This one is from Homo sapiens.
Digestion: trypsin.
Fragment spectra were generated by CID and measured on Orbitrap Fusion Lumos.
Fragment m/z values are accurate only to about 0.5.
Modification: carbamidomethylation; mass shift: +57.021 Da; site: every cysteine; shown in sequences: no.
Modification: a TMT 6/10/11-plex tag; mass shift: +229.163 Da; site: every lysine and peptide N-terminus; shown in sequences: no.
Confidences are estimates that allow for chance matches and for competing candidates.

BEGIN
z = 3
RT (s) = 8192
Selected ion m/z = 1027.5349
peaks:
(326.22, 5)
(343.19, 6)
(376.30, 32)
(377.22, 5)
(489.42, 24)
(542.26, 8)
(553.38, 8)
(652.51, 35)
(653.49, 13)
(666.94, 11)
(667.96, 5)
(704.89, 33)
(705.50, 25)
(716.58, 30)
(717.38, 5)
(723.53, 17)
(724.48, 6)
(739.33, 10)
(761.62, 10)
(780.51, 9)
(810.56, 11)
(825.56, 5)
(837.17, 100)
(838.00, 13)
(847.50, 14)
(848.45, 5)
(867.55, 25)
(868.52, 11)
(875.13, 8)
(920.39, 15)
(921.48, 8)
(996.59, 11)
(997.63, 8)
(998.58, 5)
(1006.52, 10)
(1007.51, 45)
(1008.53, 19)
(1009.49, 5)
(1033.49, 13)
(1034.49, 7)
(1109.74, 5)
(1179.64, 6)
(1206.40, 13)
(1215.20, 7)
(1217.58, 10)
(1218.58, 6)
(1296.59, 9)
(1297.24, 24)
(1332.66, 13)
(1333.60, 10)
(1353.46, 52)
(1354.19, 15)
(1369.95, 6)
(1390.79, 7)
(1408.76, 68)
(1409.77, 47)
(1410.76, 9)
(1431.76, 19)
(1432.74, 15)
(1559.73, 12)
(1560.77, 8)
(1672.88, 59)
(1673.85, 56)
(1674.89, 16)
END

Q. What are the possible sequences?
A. IPEDYCPLDVQIPSDLEGSAYIK
Certainty: 99%

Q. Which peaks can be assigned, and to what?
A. y1 at 376.30 | y2 at 489.42 | y3 at 652.51 | y4 at 723.53 | y5 at 810.56 | y6 at 867.55 | y7 at 996.59 | y8 at 1109.74 | y11 at 1408.76 | y11^2 at 704.89 | y12^2 at 761.62 | y13^2 at 825.56 | y14^2 at 875.13 | y22^2 at 1369.95 | b5 at 847.50 | b6 at 1007.51 | b8 at 1217.58 | b9 at 1332.66 | b9^2 at 666.94 | b10 at 1431.76 | b10^2 at 716.58 | b11 at 1559.73 | b11^2 at 780.51 | b12 at 1672.88 | b12^2 at 837.17 | b19^2 at 1179.64 | b20^2 at 1215.20 | b21^2 at 1296.59 | b22^2 at 1353.46 | y11-H2O at 1390.79 | b20-H2O^2 at 1206.40 | y1+i at 377.22 | y3+i at 653.49 | y4+i at 724.48 | b5+i at 848.45 | y6+i at 868.52 | y7+i at 997.63 | b6+i at 1008.53 | b8+i at 1218.58 | b9+i at 1333.60 | y11+i at 1409.77 | b10+i at 1432.74 | b11+i at 1560.77 | b12+i at 1673.85

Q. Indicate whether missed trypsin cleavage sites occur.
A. Count: 0.

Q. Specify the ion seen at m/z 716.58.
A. At m/z 716.58: b10^2, corresponding to the first 10 residues (IPEDYCPLDV), charge 2+.

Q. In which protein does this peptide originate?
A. Mediator of RNA polymerase II transcription subunit 17 (MED17, Q9NVC6), residues 236 to 258.

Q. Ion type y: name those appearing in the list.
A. y1, y2, y3, y4, y5, y6, y7, y8, y11, y12, y13, y14 and y22.